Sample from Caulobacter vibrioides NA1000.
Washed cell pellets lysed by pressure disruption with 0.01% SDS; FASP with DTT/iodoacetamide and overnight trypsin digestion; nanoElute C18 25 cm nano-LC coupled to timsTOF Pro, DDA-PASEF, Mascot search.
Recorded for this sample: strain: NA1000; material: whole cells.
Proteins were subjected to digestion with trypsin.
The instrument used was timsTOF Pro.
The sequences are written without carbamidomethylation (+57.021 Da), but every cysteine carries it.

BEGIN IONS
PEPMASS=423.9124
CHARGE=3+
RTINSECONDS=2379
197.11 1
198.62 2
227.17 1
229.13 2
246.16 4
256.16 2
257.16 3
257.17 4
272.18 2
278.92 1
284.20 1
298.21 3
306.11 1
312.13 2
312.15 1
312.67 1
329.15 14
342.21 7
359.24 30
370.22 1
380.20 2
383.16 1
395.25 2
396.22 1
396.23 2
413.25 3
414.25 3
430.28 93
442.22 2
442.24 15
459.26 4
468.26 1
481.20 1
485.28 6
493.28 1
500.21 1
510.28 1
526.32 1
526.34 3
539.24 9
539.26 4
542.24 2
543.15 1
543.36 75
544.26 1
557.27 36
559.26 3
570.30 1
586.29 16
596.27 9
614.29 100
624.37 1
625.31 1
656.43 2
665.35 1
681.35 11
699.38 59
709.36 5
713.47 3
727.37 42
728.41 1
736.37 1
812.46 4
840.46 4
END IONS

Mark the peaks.
246.16 -> y2 +AR | 359.24 -> y3 +L | 430.28 -> y4 +A | 543.36 -> y5 +L | 272.18 -> y5^2 | 713.47 -> y7 +GL | 329.15 -> b3 +RGD | 442.24 -> b4 +L | 557.27 -> b5 +D | 614.29 -> b6 +G | 727.37 -> b7 +L | 840.46 -> b8 +L | 229.13 -> y2-17 | 342.21 -> y3-17 | 413.25 -> y4-17 | 526.34 -> y5-17 | 197.11 -> b2-17 | 312.13 -> b3-17 | 539.26 -> b5-18 | 709.36 -> b7-18 | 586.29 -> a6 | 699.38 -> a7 | 812.46 -> a8 | 227.17 -> internal LL | 284.20 -> internal GLL

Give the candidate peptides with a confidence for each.
RGDLDGLLALAR
Confidence: very strong

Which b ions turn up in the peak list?
b3, b4, b5, b6, b7 and b8.